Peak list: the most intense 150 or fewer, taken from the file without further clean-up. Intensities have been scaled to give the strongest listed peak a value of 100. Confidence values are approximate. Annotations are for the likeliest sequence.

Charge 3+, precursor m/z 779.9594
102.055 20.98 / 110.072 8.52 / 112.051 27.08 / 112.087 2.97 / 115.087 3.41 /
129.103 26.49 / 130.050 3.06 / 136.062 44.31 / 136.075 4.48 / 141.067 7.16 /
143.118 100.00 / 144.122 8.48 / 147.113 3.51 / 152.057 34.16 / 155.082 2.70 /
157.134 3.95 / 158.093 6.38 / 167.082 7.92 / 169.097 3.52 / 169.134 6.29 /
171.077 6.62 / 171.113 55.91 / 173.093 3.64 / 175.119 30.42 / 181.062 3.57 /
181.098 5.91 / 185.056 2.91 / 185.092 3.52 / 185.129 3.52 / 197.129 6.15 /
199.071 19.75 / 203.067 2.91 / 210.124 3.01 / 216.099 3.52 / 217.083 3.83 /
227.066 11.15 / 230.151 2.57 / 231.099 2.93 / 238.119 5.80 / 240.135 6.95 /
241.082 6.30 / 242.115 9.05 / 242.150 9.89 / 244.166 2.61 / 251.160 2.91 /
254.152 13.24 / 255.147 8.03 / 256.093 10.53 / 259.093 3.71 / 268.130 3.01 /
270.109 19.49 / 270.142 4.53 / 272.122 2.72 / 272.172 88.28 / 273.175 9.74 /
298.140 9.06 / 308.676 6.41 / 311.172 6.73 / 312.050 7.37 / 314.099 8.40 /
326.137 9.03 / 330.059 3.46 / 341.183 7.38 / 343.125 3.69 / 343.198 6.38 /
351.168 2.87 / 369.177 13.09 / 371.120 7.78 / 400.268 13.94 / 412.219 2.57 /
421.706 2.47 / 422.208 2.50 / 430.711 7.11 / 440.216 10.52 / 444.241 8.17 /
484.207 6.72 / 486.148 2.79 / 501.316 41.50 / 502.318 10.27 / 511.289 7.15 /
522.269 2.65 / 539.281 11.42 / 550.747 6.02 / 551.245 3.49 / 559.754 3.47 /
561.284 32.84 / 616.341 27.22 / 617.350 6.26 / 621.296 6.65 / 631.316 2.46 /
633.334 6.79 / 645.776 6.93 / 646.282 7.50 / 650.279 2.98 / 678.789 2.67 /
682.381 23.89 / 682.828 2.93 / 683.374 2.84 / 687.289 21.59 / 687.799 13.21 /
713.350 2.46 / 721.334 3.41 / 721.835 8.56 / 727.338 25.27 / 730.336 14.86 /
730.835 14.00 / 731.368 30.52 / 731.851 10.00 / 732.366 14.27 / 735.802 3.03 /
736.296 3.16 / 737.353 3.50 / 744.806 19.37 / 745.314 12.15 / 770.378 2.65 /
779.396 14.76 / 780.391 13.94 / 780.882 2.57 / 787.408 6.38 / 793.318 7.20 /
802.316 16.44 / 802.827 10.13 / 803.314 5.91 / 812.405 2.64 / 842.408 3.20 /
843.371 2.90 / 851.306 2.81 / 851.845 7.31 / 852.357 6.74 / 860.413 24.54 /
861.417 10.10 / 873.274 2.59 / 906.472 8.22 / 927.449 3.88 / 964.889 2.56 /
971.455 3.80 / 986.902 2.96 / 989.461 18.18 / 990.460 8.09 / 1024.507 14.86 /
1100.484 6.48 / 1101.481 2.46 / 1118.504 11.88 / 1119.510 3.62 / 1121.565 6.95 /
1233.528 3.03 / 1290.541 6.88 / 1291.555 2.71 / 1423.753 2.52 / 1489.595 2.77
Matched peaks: 175.12 = y(1) +R, 272.17 = y(2) +P, 400.27 = y(3) +K, 501.32 = y(4) +T, 251.16 = y(4)(2+), 616.34 = y(5) +D, 308.68 = y(5)(2+), 731.37 = y(6) +D, 860.41 = y(7) +E, 430.71 = y(7)(2+), 989.46 = y(8) +E, 1118.50 = y(9) +E, 559.75 = y(9)(2+), 1233.53 = y(10) +D, 1290.54 = y(11) +G, 645.78 = y(11)(2+), 736.30 = y(12)(2+) +T[+79.9663], 851.31 = y(14)(2+) +DD, 171.11 = b(2) +GL, 242.15 = b(3) +A, 158.09 = y(1)-17, 255.15 = y(2)-17, 713.35 = y(6)-18, 842.41 = y(7)-18, 421.71 = y(7)-18(2+), 971.46 = y(8)-18, 1100.48 = y(9)-18, 550.75 = y(9)-18(2+), 687.29 = y(12)-98(2+), 744.81 = y(13)-98(2+), 802.32 = y(14)-98(2+), 851.85 = y(15)-98(2+), 311.17 = b(4)-98, 440.22 = b(5)-98, 539.28 = b(6)-98, 143.12 = a(2), 157.13 = int LA-28, 185.13 = int LA, 199.07 = int DT-18, 217.08 = int DT, 230.15 = int TK, 231.10 = int EE-28, 241.08 = int EE-18, 259.09 = int EE, 102.06 = imm E, 112.09 = imm R-17, 144.12 = a(2)+i, 273.18 = y(2)+i, 422.21 = y(7)-18(2+)+i, 502.32 = y(4)+i, 551.25 = y(9)-18(2+)+i, 617.35 = y(5)+i, 646.28 = y(11)(2+)+i, 732.37 = y(6)+i, 745.31 = y(13)-98(2+)+i, 861.42 = y(7)+i, 990.46 = y(8)+i, 1101.48 = y(9)-18+i, 1119.51 = y(9)+i, 1291.56 = y(11)+i
Proposed sequence: GLAS[+79.9663]EVDDT[+79.9663]GDEEEDDTKPR (secure)
Elemental formula: C86H138N24O48P2 | Calculated monoisotopic mass: 2336.8571 Da | Precursor mass error: -0.3 ppm | Bonds covered: 15 of 19 | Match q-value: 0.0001 | Protein: U2 snRNP component IST3 (NCU02467, Q7SG96) | Protein positions: 138-157 | Taxon: Neurospora crassa | Order taken from the database: G1-L2, S4-V6

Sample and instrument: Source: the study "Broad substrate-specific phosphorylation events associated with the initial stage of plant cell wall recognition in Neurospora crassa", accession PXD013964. The sample derives from Neurospora crassa. Sample conditions: strain: FGSC 2489; genotype: wild type; medium: Vogel's salts, pre-grown on 2% sucrose; treatment: cellobiose; dose: 0.5%; time: 2 minute; extract: IMAC phosphopeptide enrichment. Proteolysis: trypsin. The mass spectrometer was Q Exactive.